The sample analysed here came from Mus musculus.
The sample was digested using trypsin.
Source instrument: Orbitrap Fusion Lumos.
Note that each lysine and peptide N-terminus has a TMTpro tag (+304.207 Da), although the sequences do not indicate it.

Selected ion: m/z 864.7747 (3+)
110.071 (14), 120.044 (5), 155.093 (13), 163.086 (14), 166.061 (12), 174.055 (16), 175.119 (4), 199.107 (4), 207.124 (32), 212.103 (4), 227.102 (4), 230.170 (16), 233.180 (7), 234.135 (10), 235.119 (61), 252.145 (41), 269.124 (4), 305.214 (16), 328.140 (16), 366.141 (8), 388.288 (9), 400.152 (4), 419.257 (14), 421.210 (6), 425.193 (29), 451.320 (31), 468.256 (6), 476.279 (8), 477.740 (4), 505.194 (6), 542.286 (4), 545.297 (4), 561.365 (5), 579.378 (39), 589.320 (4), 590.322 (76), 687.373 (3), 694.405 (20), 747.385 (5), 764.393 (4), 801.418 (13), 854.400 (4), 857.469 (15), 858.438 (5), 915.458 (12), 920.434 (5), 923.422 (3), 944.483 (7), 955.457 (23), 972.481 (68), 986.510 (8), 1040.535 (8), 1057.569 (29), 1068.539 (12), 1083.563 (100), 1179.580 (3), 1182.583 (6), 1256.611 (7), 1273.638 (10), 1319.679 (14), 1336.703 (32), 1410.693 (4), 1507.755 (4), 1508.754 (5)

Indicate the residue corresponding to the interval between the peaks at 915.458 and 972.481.
Observed difference: 57.023. Matching residue: glycine (G). Residue mass: 57.021.

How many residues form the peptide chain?
18 residues.

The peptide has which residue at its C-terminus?
Lysine (K)

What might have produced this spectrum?
NGNPNGGGLPHW(+3.99)PEYDQK [strong]

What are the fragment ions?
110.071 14 H immonium
120.044 5 ?
155.093 13 ?
163.086 14 ?
166.061 12 ?
174.055 16 ?
175.119 4 ?
199.107 4 internal PE-CO
207.124 32 internal PH-CO
212.103 4 internal NP
227.102 4 internal PE
230.170 16 ?
233.180 7 ?
234.135 10 ?
235.119 61 internal PH
252.145 41 ?
269.124 4 internal GNP
305.214 16 whole tag
328.140 16 internal HW(+3.99)
366.141 8 ?
388.288 9 ?
400.152 4 ?
419.257 14 b1
421.210 6 ?
425.193 29 internal PHW(+3.99)
451.320 31 y1
468.256 6 ?
476.279 8 b2
477.740 4 ?
505.194 6 internal PEYD
542.286 4 y6 2+
545.297 4 ?
561.365 5 y2-H2O
579.378 39 y2
589.320 4 ?
590.322 76 b3
687.373 3 b4
694.405 20 y3
747.385 5 ?
764.393 4 ?
801.418 13 b5
854.400 4 ?
857.469 15 y4
858.438 5 b6
915.458 12 b7
920.434 5 ?
923.422 3 ?
944.483 7 a8
955.457 23 b8-NH3
972.481 68 b8
986.510 8 y5
1040.535 8 ?
1057.569 29 ?
1068.539 12 b9-NH3
1083.563 100 y6
1179.580 3 ?
1182.583 6 ?
1256.611 7 y7-NH3
1273.638 10 y7
1319.679 14 b11
1336.703 32 ?
1410.693 4 y8
1507.755 4 y9
1508.754 5 y9 isotope

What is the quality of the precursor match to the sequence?
The theoretical m/z is 864.7744, which gives an error of +0.3 ppm.